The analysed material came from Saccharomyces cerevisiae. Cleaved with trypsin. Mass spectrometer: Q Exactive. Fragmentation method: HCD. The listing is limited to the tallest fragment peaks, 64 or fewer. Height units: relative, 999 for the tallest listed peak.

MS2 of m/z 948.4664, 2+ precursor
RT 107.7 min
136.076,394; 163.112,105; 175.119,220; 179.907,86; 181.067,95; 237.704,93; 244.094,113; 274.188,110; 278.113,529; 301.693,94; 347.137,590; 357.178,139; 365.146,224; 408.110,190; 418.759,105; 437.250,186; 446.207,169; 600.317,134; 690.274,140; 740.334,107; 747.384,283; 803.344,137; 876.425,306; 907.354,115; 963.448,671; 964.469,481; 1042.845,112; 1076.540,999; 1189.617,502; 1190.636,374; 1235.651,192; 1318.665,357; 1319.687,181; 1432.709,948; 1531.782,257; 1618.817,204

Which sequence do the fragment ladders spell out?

From precursor m/z 948.4664 and charge 2+, the neutral mass comes to 1894.918 Da.

The y series goes from the C-terminus, and its starting value is water plus a proton (19.018):
y1 175.119: +156.101 = R
y2 274.188: +99.069 = V
y3 437.250: +163.062 = Y
y4 600.317: +163.067 = Y
y5 747.384: +147.067 = F
y6 876.425: +129.041 = E
y7 963.448: +87.023 = S
y8 1076.540: +113.092 = L/I
y9 1189.617: +113.077 = L/I
y10 1318.665: +129.048 = E
y11 1432.709: +114.044 = N
y12 1531.782: +99.073 = V
y13 1618.817: +87.035 = S
Remainder from the last y ion to MH+: 277.11 = possibly N + Y

b ions: N-terminus first, starting mass one proton (1.007):
b2 278.113: +277.106 = possibly N + Y
b3 365.146: +87.033 = S

Together the steps give [gap 277.106]SVNELLSEFYYVR, with each open stretch written as its mass. L = Leu or Ile.

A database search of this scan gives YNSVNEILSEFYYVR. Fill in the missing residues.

YN weighs 277.106, for the gap of 277.106.
Total: 1894.910 Da calculated, 1894.918 Da from the precursor.

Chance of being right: 0.99
Assigned peaks: [(175.119, "y(1)"), (274.188, "y(2)"), (437.250, "y(3)"), (600.317, "y(4)"), (747.384, "y(5)"), (876.425, "y(6)"), (963.448, "y(7)"), (1076.540, "y(8)"), (1189.617, "y(9)"), (1318.665, "y(10)"), (1432.709, "y(11)"), (1531.782, "y(12)"), (1618.817, "y(13)"), (278.113, "b(2)"), (365.146, "b(3)"), (347.137, "b(3)-H2O"), (446.207, "b(4)-H2O"), (690.274, "b(6)-NH3"), (244.094, "internal-NE"), (357.178, "internal-NEI"), (136.076, "Imm-Y")]